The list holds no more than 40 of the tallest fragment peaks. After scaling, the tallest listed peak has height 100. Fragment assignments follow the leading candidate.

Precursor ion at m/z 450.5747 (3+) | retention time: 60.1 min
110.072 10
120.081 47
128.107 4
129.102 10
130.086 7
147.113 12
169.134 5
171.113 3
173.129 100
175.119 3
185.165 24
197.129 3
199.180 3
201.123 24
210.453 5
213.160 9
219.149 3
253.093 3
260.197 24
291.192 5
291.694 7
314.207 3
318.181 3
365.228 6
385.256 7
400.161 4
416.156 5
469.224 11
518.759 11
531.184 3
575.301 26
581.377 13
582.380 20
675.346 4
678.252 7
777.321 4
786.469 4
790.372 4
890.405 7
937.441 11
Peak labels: 110.072 is imm(H), 120.081 is imm(F), 129.102 is y1-H2O, 130.086 is y1-NH3, 147.113 is y1, 173.129 is a2, 185.165 is int. LV-CO, 201.123 is b2, 213.160 is int. LV, 253.093 is int. DH, 260.197 is y2, 314.207 is b3, 400.161 is int. FDH, 416.156 is int. DHY, 469.224 is y7++, 518.759 is y8++, 531.184 is int. DHYD, 575.301 is y9++, 675.346 is y5, 790.372 is y6, 937.441 is y7
Call: SLLVFDHYDLK (secure, 99%)
Mods: none; Calculated monoisotopic mass: 1348.7027 Da; Precursor mass error: -0.3 ppm; Share of listed intensity explained: 75%; Backbone bonds with an ion: 7 of 10; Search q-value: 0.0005; Taxon: Bacillus subtilis; Neutral mass: 1348.702 Da; Order taken from the database: S1-L2, H7-D9

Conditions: Taxon: Bacillus subtilis subsp. subtilis str. 168. The sample: strain: 168; material: cell debris (insoluble fraction); treatment: in-cell crosslinking with DSSO; fraction: SCX 14. enzyme=trypsin. Data were collected on Q Exactive HF.